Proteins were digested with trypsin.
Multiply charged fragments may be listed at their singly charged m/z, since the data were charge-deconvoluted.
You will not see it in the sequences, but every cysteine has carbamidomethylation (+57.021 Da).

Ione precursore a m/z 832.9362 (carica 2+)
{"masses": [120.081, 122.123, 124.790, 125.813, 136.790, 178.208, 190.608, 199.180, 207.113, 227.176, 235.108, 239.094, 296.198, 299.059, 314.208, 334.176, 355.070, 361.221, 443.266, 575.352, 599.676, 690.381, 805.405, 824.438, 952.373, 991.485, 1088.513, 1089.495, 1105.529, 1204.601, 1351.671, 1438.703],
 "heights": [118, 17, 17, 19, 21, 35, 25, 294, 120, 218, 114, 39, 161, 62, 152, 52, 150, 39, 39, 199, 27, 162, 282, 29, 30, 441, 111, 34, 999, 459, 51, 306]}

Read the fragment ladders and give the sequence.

Charge 2+ and m/z 832.9362 put the neutral mass of the precursor at 1663.858 Da.

For the y series, read from the C-terminus and start from water plus a proton (19.018):
y? 361.221: +342.203 = residues not identified by this step
y? 575.352: +214.131 = a gap that may be L/I + T (this step gives no order)
y? 690.381: +115.029 = D
y? 805.405: +115.024 = D
y? 991.485: +186.080 = W
y? 1105.529: +114.044 = N
y? 1204.601: +99.072 = V
y? 1351.671: +147.070 = F
y? 1438.703: +87.032 = S
Gap between the last y ion and the whole peptide (MH+): 226.16 = a gap consistent with L/I + L/I

The b-ion series, read from the N-terminus, with a start of 1.007 (one proton):
b2 227.176: +226.169 = a gap consistent with L/I + L/I
b3 314.208: +87.032 = S

Combined: {226.169}SFVNWDD{214.131}{342.203}. These steps give only the mass of each gap.

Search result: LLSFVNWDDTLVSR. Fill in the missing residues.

226.169 Da is LL, whose residues add up to 226.168.
214.131 Da is TL, whose residues add up to 214.132.
342.203 Da is VSR, whose residues add up to 342.202.
The whole peptide comes to 1663.857 Da, against 1663.858 measured.

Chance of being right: 99%
Annotation: 120.081 is imm. F; 199.180 is a2; 207.113 is int SF-CO; 227.176 is b2; 235.108 is int SF; 296.198 is b3-H2O; 314.208 is b3; 334.176 is int SFV; 361.221 is y3; 443.266 is b4-H2O; 575.352 is y5; 690.381 is y6; 805.405 is y7; 991.485 is y8; 1088.513 is y9-NH3; 1105.529 is y9; 1204.601 is y10; 1351.671 is y11; 1438.703 is y12